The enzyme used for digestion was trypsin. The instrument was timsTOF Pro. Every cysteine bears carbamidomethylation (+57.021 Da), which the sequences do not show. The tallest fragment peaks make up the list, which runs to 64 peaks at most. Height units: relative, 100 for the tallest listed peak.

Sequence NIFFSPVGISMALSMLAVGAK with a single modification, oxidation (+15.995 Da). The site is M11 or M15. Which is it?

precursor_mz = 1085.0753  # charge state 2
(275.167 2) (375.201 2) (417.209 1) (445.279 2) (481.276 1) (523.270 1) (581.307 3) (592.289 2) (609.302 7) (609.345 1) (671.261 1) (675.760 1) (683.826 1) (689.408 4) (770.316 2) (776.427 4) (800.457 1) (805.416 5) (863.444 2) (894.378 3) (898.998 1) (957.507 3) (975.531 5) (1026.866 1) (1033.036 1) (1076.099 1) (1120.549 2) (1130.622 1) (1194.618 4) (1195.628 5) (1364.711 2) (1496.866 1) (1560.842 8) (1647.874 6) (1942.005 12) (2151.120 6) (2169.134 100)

Modification site M11, peptide NIFFSPVGISM(ox)ALSMLAVGAK. There is a fit between y7 at 689.408 and y8 at 776.427 and M11, and none between y7 at 689.408 and y8 at 776.427 and M15.

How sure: 98%
Peaks accounted for: y3 = 275.167 | b3 = 375.201 | y5 = 445.279 | a5 = 581.307 | b5 = 609.302 | y7 = 689.408 | y8 = 776.427 | b7 = 805.416 | b9-H2O = 957.507 | b9 = 975.531 | y12-CH4SO = 1130.622 | y12 = 1194.618 | y12 M+1 = 1195.628 | y14 = 1364.711 | y16 = 1560.842 | y17 = 1647.874 | y19 = 1942.005 | p = 2169.134